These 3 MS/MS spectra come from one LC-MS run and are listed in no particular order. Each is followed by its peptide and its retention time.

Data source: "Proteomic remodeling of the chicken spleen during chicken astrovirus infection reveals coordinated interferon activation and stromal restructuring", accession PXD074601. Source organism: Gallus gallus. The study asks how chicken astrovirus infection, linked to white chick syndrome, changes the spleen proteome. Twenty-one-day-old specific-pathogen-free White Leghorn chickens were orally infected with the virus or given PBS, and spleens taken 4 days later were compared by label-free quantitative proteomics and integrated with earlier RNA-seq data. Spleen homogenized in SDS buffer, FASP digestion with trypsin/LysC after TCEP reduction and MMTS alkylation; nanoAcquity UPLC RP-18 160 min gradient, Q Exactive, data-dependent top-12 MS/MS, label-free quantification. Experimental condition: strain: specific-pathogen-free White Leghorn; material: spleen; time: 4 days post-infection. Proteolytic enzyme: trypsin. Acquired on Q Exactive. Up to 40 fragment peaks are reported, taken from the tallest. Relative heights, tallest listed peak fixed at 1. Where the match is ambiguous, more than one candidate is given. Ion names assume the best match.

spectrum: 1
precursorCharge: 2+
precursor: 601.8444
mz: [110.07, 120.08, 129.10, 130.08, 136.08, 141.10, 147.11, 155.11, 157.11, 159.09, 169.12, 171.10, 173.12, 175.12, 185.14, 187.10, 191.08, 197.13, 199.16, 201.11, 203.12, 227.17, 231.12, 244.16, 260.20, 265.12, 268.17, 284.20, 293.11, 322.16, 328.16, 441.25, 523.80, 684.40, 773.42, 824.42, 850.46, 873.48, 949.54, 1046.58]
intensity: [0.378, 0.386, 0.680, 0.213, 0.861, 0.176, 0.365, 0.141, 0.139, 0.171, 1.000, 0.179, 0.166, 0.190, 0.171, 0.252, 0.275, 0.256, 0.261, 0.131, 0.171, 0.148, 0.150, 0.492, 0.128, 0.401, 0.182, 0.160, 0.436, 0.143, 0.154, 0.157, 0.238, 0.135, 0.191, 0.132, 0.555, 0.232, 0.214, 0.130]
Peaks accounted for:
| m/z | ion |
|---|---|
| 129.10 | a2 |
| 136.08 | Y immonium |
| 147.11 | y1 |
| 260.20 | y2 |
| 523.80 | y9(2+) |
| 949.54 | y8 |
| 1046.58 | y9 |
Hits:
1) GVPVNYELALK - 99%
Retention time: 88.0 min

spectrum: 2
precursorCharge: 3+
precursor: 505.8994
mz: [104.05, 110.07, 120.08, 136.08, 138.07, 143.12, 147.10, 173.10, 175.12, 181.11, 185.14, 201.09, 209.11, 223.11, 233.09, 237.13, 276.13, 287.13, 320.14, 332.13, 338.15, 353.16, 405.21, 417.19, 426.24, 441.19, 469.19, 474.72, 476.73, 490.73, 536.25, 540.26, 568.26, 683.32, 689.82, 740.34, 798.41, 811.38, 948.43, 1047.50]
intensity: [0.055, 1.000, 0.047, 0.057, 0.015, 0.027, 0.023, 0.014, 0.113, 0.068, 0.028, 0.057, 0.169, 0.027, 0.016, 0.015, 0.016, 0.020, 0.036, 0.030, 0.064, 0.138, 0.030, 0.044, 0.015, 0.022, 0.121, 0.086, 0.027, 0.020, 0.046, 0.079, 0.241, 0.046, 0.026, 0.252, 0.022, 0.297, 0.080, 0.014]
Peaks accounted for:
| m/z | ion |
|---|---|
| 104.05 | M immonium |
| 110.07 | H immonium |
| 120.08 | F immonium |
| 175.12 | y1 |
| 181.11 | a2 |
| 209.11 | b2 |
| 233.09 | internal-MT |
| 276.13 | internal-AGF |
| 320.14 | b3-H2O |
| 353.16 | b6(2+) |
| 405.21 | y3 |
| 417.19 | b8(2+) |
| 441.19 | a4 |
| 469.19 | b4 |
| 474.72 | y8(2+) |
| 490.73 | b9(2+) |
| 536.25 | y4 |
| 540.26 | a5 |
| 568.26 | b5 |
| 683.32 | y5 |
| 689.82 | y12(2+) |
| 740.34 | y6 |
| 811.38 | y7 |
| 948.43 | y8 |
| 1047.50 | y9 |
Hits:
1) HAEMVHAGFMTER - 99%
Retention time: 49.5 min

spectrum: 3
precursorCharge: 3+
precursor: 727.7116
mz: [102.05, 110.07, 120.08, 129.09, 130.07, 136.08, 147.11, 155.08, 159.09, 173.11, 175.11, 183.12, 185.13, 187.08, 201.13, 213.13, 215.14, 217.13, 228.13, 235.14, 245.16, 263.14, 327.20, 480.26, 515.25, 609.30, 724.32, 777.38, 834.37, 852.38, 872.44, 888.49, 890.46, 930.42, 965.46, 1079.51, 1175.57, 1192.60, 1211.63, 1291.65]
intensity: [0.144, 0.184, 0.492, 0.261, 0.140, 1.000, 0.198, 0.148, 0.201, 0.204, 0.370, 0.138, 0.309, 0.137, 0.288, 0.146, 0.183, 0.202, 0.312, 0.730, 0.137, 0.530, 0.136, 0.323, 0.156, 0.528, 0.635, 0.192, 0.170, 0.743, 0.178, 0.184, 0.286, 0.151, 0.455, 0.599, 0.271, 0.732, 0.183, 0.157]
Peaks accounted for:
| m/z | ion |
|---|---|
| 102.05 | E immonium |
| 120.08 | F immonium |
| 136.08 | Y immonium |
| 215.14 | internal-LT |
| 228.13 | internal-NL |
| 235.14 | a2 |
| 263.14 | b2 |
| 327.20 | internal-NLV |
| 480.26 | y4 |
| 609.30 | y5 |
| 724.32 | y6 |
| 777.38 | b7 |
| 834.37 | y7-H2O |
| 852.38 | y7 |
| 872.44 | b8-H2O |
| 890.46 | b8 |
| 965.46 | y8 |
| 1079.51 | y9 |
| 1175.57 | y10-NH3 |
| 1192.60 | y10 |
Hits:
1) VYLTADNLVLNLQDEGFTR - 99%
Retention time: 144.0 min